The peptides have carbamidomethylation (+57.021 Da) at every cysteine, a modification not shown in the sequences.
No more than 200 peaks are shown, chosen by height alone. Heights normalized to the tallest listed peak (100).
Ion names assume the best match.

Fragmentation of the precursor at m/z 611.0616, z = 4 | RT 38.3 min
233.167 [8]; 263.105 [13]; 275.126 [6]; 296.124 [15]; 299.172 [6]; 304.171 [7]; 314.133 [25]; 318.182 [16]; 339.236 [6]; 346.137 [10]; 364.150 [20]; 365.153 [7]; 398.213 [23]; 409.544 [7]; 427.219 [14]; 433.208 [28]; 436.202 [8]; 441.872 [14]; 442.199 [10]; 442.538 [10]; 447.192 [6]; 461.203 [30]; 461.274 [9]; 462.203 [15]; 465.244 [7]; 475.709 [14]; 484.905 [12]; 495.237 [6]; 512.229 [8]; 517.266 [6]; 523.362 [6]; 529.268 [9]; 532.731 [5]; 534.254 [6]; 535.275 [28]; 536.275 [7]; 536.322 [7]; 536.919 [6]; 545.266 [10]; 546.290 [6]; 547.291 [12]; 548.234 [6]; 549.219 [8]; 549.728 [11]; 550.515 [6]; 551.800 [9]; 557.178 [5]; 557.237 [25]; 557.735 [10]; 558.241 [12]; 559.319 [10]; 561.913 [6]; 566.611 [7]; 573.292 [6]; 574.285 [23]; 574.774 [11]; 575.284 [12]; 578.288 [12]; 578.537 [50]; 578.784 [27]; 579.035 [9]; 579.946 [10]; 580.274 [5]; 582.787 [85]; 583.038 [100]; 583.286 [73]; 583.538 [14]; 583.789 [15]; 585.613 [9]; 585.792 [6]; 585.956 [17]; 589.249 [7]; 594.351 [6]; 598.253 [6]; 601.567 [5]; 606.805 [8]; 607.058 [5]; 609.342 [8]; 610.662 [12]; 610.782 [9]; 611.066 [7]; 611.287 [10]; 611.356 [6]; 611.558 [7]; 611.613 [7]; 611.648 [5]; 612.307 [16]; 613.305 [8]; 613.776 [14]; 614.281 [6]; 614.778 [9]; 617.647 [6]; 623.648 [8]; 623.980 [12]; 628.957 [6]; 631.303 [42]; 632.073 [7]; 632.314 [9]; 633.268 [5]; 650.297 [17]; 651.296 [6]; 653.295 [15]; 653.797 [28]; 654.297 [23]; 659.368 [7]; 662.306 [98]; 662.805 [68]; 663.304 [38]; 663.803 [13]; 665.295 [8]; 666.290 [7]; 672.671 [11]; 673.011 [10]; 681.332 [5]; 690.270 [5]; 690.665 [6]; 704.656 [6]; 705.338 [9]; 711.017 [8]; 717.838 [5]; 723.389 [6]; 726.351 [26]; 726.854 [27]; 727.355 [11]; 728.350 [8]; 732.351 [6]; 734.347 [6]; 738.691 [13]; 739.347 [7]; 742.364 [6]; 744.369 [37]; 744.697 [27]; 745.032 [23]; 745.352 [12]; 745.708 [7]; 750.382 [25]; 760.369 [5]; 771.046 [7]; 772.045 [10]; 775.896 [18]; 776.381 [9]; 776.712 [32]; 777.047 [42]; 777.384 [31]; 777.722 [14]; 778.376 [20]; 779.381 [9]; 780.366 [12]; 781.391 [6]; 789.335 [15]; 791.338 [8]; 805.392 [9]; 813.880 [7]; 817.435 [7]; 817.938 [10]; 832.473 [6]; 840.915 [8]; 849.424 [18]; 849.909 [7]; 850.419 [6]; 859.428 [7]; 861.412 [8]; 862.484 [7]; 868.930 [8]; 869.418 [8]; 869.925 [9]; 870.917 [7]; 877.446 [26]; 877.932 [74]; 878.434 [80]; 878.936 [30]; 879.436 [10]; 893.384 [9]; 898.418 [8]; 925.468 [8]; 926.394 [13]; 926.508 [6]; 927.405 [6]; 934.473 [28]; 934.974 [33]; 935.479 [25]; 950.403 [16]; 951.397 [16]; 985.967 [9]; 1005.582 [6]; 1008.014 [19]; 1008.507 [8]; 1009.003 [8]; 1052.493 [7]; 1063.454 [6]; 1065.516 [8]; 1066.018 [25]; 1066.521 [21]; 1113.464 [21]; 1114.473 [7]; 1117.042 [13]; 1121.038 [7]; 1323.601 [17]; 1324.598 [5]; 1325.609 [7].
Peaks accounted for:
296.124  PTD-18 internal
314.133  PTD internal
318.182  FIG internal
339.236  KPL internal
346.137  TDF-18 internal
364.150  TDF internal
365.153  TDF internal 13C
398.213  y3
427.219  b4
433.208  DFIG internal
441.872  y11^3
447.192  y7^2
461.203  PTDF internal
462.203  PTDF internal 13C
465.244  FIGF internal
475.709  y8^2
535.275  y4
536.275  y4 13C
545.266  PLYGN internal
546.290  a5
548.234  y9-18^2
557.237  y9^2
557.735  y9^2 13C
558.241  y9^2 13C2
566.611  y14^3
574.285  b5
575.284  b5 13C
582.787  y20^4
583.038  y20^4 13C
583.286  y20^4 13C2
583.538  y20^4 13C3
585.613  y15^3
606.805  precursor-17^4
607.058  precursor-17^4 13C
613.776  y10^2
614.281  y10^2 13C
614.778  y10^2 13C2
631.303  PTDFIG internal
633.268  y5-17
650.297  y5
651.296  y5 13C
653.295  y11-18^2
653.797  y11-17^2
654.297  y11-17^2 13C
662.306  y11^2
662.805  y11^2 13C
663.304  y11^2 13C2
663.803  y11^2 13C3
717.838  y12-17^2
726.351  y12^2
726.854  y12^2 13C
727.355  y12^2 13C2
744.369  y19^3
744.697  y19^3 13C
745.032  y19^3 13C2
775.896  y13^2
776.712  y20^3
777.047  y20^3 13C
777.384  y20^3 13C2
777.722  y20^3 13C3
840.915  y14-17^2
849.424  y14^2
868.930  y15-18^2
869.418  y15-17^2
869.925  y15-17^2 13C
877.932  y15^2
878.434  y15^2 13C
878.936  y15^2 13C2
879.436  y15^2 13C3
893.384  y7
925.468  y16-18^2
934.473  y16^2
934.974  y16^2 13C
935.479  y16^2 13C2
950.403  y8
1008.014  y17^2
1008.507  y17^2 13C
1009.003  y17^2 13C2
1065.516  y18^2
1113.464  y9
1114.473  y9 13C
1323.601  y11
1324.598  y11 13C
1325.609  y11 13C2
Rank 1: IPTDFIGFVKPLYGNEDHHNK (prob. 0.99)
Modifications: none | Molecular formula: C113H165N29O32 | Calculated monoisotopic mass: 2440.2175 Da | Precursor error: -0.1 ppm | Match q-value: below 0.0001 | Protein match: Glucose-6-phosphate isomerase (pgi, A0AAC9D3M2) | Precursor neutral mass: 2440.217 Da | Order taken from the database: N15-E16, H19-K21

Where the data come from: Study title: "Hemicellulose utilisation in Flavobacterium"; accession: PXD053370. This one is from Flavobacterium sp. F52. Sample details: strain: DSM2064 (UW101); material: whole cells; medium: minimal A medium with xyloglucan. Proteins were subjected to digestion with trypsin. The peptides were measured on Orbitrap Fusion.